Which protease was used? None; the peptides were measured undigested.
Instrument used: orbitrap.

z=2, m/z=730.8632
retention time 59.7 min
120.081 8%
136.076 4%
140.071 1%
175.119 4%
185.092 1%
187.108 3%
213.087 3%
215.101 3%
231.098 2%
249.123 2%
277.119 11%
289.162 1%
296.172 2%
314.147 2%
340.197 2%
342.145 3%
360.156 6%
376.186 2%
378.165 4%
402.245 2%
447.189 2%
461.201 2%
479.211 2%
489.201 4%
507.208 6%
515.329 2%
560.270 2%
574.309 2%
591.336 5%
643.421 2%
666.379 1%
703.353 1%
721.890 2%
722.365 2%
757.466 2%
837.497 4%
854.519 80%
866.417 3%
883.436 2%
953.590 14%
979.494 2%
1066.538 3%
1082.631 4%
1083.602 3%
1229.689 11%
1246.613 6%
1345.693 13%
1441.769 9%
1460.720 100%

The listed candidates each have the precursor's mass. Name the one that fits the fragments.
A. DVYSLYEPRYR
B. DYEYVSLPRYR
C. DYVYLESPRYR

DVYSLYEPRYR (A).

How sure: 99%
Ion assignments: imm(Y) at 136.076, y1+ at 175.119, a2+ at 187.108, b2+ at 215.101, b3-H2O+ at 360.156, b3+ at 378.165, b4-H2O+ at 447.189, b5-H2O+ at 560.270, y4-NH3+ at 574.309, y4+ at 591.336, y5-NH3+ at 703.353, y6-NH3+ at 866.417, y6+ at 883.436, y7-NH3+ at 979.494, y8-NH3+ at 1066.538, y9+ at 1246.613, y10+ at 1345.693, precursor+ at 1460.720